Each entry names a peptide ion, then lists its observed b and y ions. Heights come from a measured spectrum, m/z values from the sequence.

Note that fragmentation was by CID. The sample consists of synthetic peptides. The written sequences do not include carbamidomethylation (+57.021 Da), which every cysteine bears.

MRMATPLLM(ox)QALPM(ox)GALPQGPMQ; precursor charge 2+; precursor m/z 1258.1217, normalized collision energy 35
    375.170;1% [y3]
    432.191;3% [y4]
    490.226;1% [b4]
    560.250;1% [y5]
    591.274;4% [b5]
    657.302;36% [y6]
    687.359;1% [b12^2]
    688.327;1% [b6]
    770.387;7% [y7]
    801.411;3% [b7]
    809.403;3% [b14^2]
    837.914;1% [b15^2]
    841.424;5% [y8]
    873.432;2% [b16^2]
    898.445;1% [y9]
    914.495;12% [b8]
    929.974;6% [b17^2]
    978.501;1% [b18^2]
    1042.530;7% [b19^2]
    1045.480;7% [y10]
    1061.530;10% [b9]
    1071.041;12% [b20^2]
    1119.567;7% [b21^2]
    1142.533;100% [y11]
    1185.087;39% [b22^2]
    1189.589;13% [b10]
    1326.654;5% [y13]
    1373.710;99% [b12]
    1454.713;6% [y14]
    1601.748;14% [y15]
    1617.798;12% [b14]
    1674.820;6% [b15]
    1714.833;3% [y16]
    1745.857;6% [b16]
    1827.917;2% [y17]
    1858.941;39% [b17]
    1924.969;8% [y18]

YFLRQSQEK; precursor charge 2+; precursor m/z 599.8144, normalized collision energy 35
    276.155;11% [y2]
    290.666;1% [b4^2]
    310.156;1% [y5^2]
    311.139;22% [b2]
    354.695;1% [b5^2]
    388.206;3% [y6^2]
    398.211;3% [b6^2]
    404.214;3% [y3]
    424.223;2% [b3]
    444.749;27% [y7^2]
    462.240;3% [b7^2]
    491.246;14% [y4]
    518.283;35% [y8^2]
    526.762;9% [b8^2]
    580.324;25% [b4]
    619.305;10% [y5]
    708.383;19% [b5]
    775.406;24% [y6]
    795.415;26% [b6]
    888.490;43% [y7]
    923.473;75% [b7]
    1035.558;11% [y8]
    1052.516;100% [b8]

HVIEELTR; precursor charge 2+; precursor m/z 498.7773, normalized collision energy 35
    175.119;1% [y1]
    237.135;39% [b2]
    240.134;1% [b4^2]
    276.167;1% [y2]
    304.656;1% [b5^2]
    324.172;1% [y5^2]
    350.219;4% [b3]
    380.714;1% [y6^2]
    389.251;4% [y3]
    411.721;1% [b7^2]
    430.248;1% [y7^2]
    479.261;3% [b4]
    518.293;6% [y4]
    608.304;3% [b5]
    647.336;16% [y5]
    721.388;2% [b6]
    760.420;100% [y6]
    822.436;1% [b7]
    859.488;19% [y7]

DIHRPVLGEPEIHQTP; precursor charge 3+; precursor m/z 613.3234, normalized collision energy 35
    217.118;4% [y2]
    229.118;2% [b2]
    261.643;1% [b4^2]
    298.164;1% [y5^2]
    310.169;3% [b5^2]
    345.177;4% [y3]
    359.703;4% [b6^2]
    362.685;1% [y6^2]
    366.177;5% [b3]
    411.211;20% [y7^2]
    416.245;14% [b7^2]
    444.756;7% [b8^2]
    475.733;1% [y8^2]
    482.236;3% [y4]
    504.243;3% [y9^2]
    509.277;100% [b9^2]
    522.278;8% [b4]
    557.804;4% [b10^2]
    560.785;29% [y10^2]
    595.320;11% [y5]
    622.325;12% [b11^2]
    658.846;4% [y12^2]
    678.867;10% [b12^2]
    718.399;6% [b6]
    724.362;2% [y6]
    736.896;6% [y13^2]
    747.397;31% [b13^2]
    805.426;29% [y14^2]
    811.426;39% [b14^2]
    821.415;30% [y7]
    831.484;6% [b7]
    861.950;65% [b15^2]
    861.968;65% [y15^2]
    888.505;3% [b8]
    950.458;1% [y8]
    1007.479;5% [y9]
    1017.548;26% [b9]
    1114.600;1% [b10]
    1120.563;1% [y10]
    1243.643;1% [b11]
    1316.684;1% [y12]
    1356.727;1% [b12]
    1493.786;1% [b13]

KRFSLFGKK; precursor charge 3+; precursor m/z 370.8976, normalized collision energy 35
    138.108;1% [y2^2]
    143.105;1% [b2^2]
    147.113;21% [y1]
    166.618;1% [y3^2]
    240.152;38% [y4^2]
    260.156;5% [b4^2]
    275.208;2% [y2]
    285.203;16% [b2]
    296.694;4% [y5^2]
    316.698;26% [b5^2]
    332.229;33% [y3]
    340.211;2% [y6^2]
    390.232;10% [b6^2]
    413.745;5% [y7^2]
    418.742;7% [b7^2]
    432.272;5% [b3]
    479.298;55% [y4]
    482.790;100% [b8^2]
    491.795;70% [y8^2]
    519.304;3% [b4]
    592.382;1% [y5]
    632.388;7% [b5]
    679.414;1% [y6]
    779.456;3% [b6]
    836.478;7% [b7]

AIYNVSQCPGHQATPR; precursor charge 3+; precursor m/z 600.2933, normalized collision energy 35
    175.119;1% [y1]
    185.128;2% [b2]
    187.113;1% [y3^2]
    272.172;1% [y2]
    348.192;2% [b3]
    355.191;1% [y6^2]
    373.219;1% [y3]
    383.701;1% [y7^2]
    432.228;9% [y8^2]
    444.257;1% [y4]
    462.235;3% [b4]
    512.243;16% [y9^2]
    561.303;17% [b5]
    572.315;1% [y5]
    576.272;5% [y10^2]
    614.282;1% [b11^2]
    619.788;100% [y11^2]
    648.335;2% [b6]
    669.323;21% [y12^2]
    678.312;1% [b12^2]
    709.374;1% [y6]
    713.830;1% [b13^2]
    726.344;35% [y13^2]
    764.354;1% [b14^2]
    766.395;1% [y7]
    776.394;3% [b7]
    807.876;95% [y14^2]
    812.880;1% [b15^2]
    863.448;1% [y8]
    864.418;1% [y15^2]
    936.424;2% [b8]
    1023.479;1% [y9]
    1033.477;1% [b9]
    1090.499;1% [b10]
    1151.537;1% [y10]
    1238.569;1% [y11]

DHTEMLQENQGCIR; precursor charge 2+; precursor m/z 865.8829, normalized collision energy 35
    253.093;25% [b2]
    288.203;7% [y2]
    354.141;15% [b3]
    448.234;15% [y3]
    483.183;30% [b4]
    505.255;49% [y4]
    559.275;7% [y9^2]
    614.224;47% [b5]
    633.314;27% [y5]
    642.270;3% [b11^2]
    689.316;5% [y11^2]
    722.285;4% [b12^2]
    727.308;79% [b6]
    739.840;4% [y12^2]
    747.357;58% [y6]
    808.369;69% [y13^2]
    855.367;39% [b7]
    876.399;68% [y7]
    984.409;42% [b8]
    1004.458;100% [y8]
    1098.452;21% [b9]
    1117.542;77% [y9]
    1226.511;27% [b10]
    1248.582;49% [y10]
    1283.532;10% [b11]
    1377.625;40% [y11]
    1443.563;6% [b12]
    1478.673;44% [y12]
    1556.647;18% [b13]

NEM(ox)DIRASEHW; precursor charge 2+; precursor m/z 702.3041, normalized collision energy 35
    205.097;1% [y1]
    244.093;3% [b2]
    315.138;1% [y5^2]
    342.156;21% [y2]
    388.174;1% [b6^2]
    391.128;2% [b3]
    393.188;5% [y6^2]
    449.730;6% [y7^2]
    467.208;1% [b8^2]
    471.199;5% [y3]
    506.155;13% [b4]
    507.244;3% [y8^2]
    531.730;3% [b9^2]
    558.231;6% [y4]
    580.761;12% [y9^2]
    600.259;100% [b10^2]
    619.239;3% [b5]
    629.268;10% [y5]
    645.283;8% [y10^2]
    775.340;6% [b6]
    785.369;14% [y6]
    846.377;6% [b7]
    898.453;26% [y7]
    933.409;9% [b8]
    1013.480;7% [y8]
    1062.452;51% [b9]
    1160.515;4% [y9]
    1199.511;7% [b10]

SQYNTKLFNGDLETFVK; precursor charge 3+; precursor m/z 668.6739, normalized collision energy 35
    197.128;1% [y3^2]
    216.098;7% [b2]
    246.181;1% [y2]
    312.174;1% [y5^2]
    361.677;1% [b6^2]
    368.716;1% [y6^2]
    379.161;2% [b3]
    393.250;1% [y3]
    418.219;1% [b7^2]
    426.229;1% [y7^2]
    454.740;1% [y8^2]
    491.753;1% [b8^2]
    493.204;1% [b4]
    494.297;3% [y4]
    511.761;2% [y9^2]
    548.775;1% [b9^2]
    577.285;2% [b10^2]
    585.295;2% [y10^2]
    594.252;1% [b5]
    623.340;5% [y5]
    634.799;1% [b11^2]
    641.838;1% [y11^2]
    691.341;1% [b12^2]
    705.885;2% [y12^2]
    722.347;1% [b6]
    736.424;4% [y6]
    756.409;5% [y13^2]
    806.386;1% [b14^2]
    813.430;17% [y14^2]
    835.431;2% [b7]
    851.451;3% [y7]
    879.920;1% [b15^2]
    894.962;100% [y15^2]
    908.472;6% [y8]
    929.455;1% [b16^2]
    982.499;2% [b8]
    1022.515;5% [y9]
    1096.542;1% [b9]
    1153.564;1% [b10]
    1169.584;1% [y10]
    1268.591;1% [b11]
    1282.668;1% [y11]
    1381.675;1% [b12]
    1510.717;1% [b13]
    1625.853;1% [y14]

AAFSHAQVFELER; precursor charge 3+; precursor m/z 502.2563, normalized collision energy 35
    143.081;1% [b2]
    175.119;1% [y1]
    273.648;1% [y4^2]
    290.150;1% [b3]
    293.143;1% [b6^2]
    304.162;3% [y2]
    347.182;13% [y5^2]
    357.172;7% [b7^2]
    377.182;1% [b4]
    396.716;4% [y6^2]
    406.706;14% [b8^2]
    417.246;11% [y3]
    460.745;1% [y7^2]
    480.240;11% [b9^2]
    496.264;2% [y8^2]
    514.241;1% [b5]
    544.762;10% [b10^2]
    546.288;17% [y4]
    564.793;2% [y9^2]
    585.278;1% [b6]
    608.309;11% [y10^2]
    665.825;1% [b12^2]
    681.844;100% [y11^2]
    693.357;17% [y5]
    713.337;8% [b7]
    717.362;7% [y12^2]
    792.425;5% [y6]
    812.405;11% [b8]
    920.484;1% [y7]
    959.473;1% [b9]
    1088.516;1% [b10]

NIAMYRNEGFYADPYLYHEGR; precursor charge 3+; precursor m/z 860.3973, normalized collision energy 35
    249.625;2% [y4^2]
    299.171;4% [b3]
    331.156;4% [y5^2]
    361.183;5% [y3]
    375.192;2% [b6^2]
    387.698;3% [y6^2]
    430.212;3% [b4]
    432.213;5% [b7^2]
    469.230;5% [y7^2]
    498.242;22% [y4]
    517.756;100% [y8^2]
    525.245;2% [b9^2]
    575.270;14% [y9^2]
    593.275;2% [b5]
    598.779;12% [b10^2]
    610.788;11% [y10^2]
    661.305;52% [y5]
    680.311;14% [b11^2]
    692.320;11% [y11^2]
    715.830;7% [b12^2]
    749.376;5% [b6]
    773.343;15% [b13^2]
    774.389;43% [y6]
    794.365;10% [y13^2]
    821.870;2% [b14^2]
    863.419;1% [b7]
    903.401;8% [b15^2]
    937.453;18% [y7]
    959.943;11% [b16^2]
    992.462;12% [b8]
    1034.505;93% [y8]
    1041.475;7% [b17^2]
    1049.483;9% [b9]
    1075.490;17% [y17^2]
    1110.004;9% [b18^2]
    1141.010;5% [y18^2]
    1149.532;29% [y9]
    1176.529;72% [y19^2]
    1196.552;25% [b10]
    1203.036;7% [b20^2]
    1220.569;16% [y10]
    1359.615;5% [b11]
    1383.633;6% [y11]
    1430.652;9% [b12]
    1530.701;1% [y12]
    1545.679;53% [b13]
    1587.723;1% [y13]
    1805.795;1% [b15]
    1918.879;1% [b16]

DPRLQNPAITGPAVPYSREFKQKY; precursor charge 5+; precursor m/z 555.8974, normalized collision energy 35
    155.592;1% [y2^2]
    182.081;5% [y1]
    189.448;1% [y4^3]
    213.087;1% [b2]
    219.621;1% [y3^2]
    238.471;1% [y5^3]
    241.640;1% [b4^2]
    281.485;1% [y6^3]
    283.668;8% [y4^2]
    305.669;8% [b5^2]
    310.176;1% [y2]
    333.519;1% [y7^3]
    362.529;11% [y8^3]
    362.690;11% [b6^2]
    369.188;1% [b3]
    421.724;3% [y6^2]
    446.735;47% [b8^2]
    482.258;7% [y11^3]
    482.272;7% [b4]
    499.775;6% [y7^2]
    505.937;3% [y12^3]
    538.288;21% [y13^3]
    543.291;6% [y8^2]
    553.801;1% [b10^2]
    566.330;2% [y4]
    582.312;5% [b11^2]
    610.331;15% [b5]
    624.822;4% [y9^2]
    630.838;6% [b12^2]
    645.346;4% [b18^3]
    666.357;18% [b13^2]
    673.349;100% [y10^2]
    688.360;2% [b19^3]
    713.398;1% [y5]
    715.891;12% [b14^2]
    722.716;23% [y19^3]
    722.883;23% [y11^2]
    724.374;34% [b6]
    737.383;1% [b20^3]
    758.401;10% [y12^2]
    764.418;1% [b15^2]
    765.402;2% [y20^3]
    803.097;1% [y21^3]
    806.928;14% [y13^2]
    821.426;1% [b7]
    822.768;1% [b22^3]
    835.438;39% [y14^2]
    842.441;1% [y6]
    865.466;1% [b23^3]
    885.962;20% [y15^2]
    887.482;7% [y23^3]
    889.465;1% [b17^2]
    892.464;9% [b8]
    942.504;4% [y16^2]
    967.516;1% [b18^2]
    978.023;1% [y17^2]
    998.542;1% [y7]
    1005.548;2% [b9]
    1026.549;1% [y18^2]
    1083.571;1% [y19^2]
    1085.574;1% [y8]
    1105.571;1% [b20^2]
    1106.595;1% [b10]
    1147.600;1% [y20^2]
    1163.617;1% [b11]
    1233.648;1% [b22^2]
    1260.670;1% [b12]
    1331.707;1% [b13]
    1345.690;1% [y10]
    1444.758;1% [y11]

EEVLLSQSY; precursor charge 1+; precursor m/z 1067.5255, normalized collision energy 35
    358.161;9% [b3]
    397.172;5% [y3]
    471.245;18% [b4]
    484.204;11% [y4]
    584.329;64% [b5]
    597.288;27% [y5]
    671.361;39% [b6]
    710.372;32% [y6]
    799.420;58% [b7]
    809.440;16% [y7]
    886.452;100% [b8]
    938.483;1% [y8]

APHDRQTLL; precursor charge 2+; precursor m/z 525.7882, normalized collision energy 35
    169.097;1% [b2]
    211.095;1% [b4^2]
    245.186;1% [y2]
    289.146;1% [b5^2]
    306.156;1% [b3]
    346.234;1% [y3]
    353.175;1% [b6^2]
    403.699;5% [b7^2]
    421.183;1% [b4]
    441.743;100% [y7^2]
    460.241;35% [b8^2]
    474.292;1% [y4]
    490.270;8% [y8^2]
    577.284;1% [b5]
    630.393;3% [y5]
    705.343;1% [b6]
    745.420;5% [y6]
    806.390;1% [b7]
    882.479;3% [y7]
    919.474;1% [b8]
    979.532;1% [y8]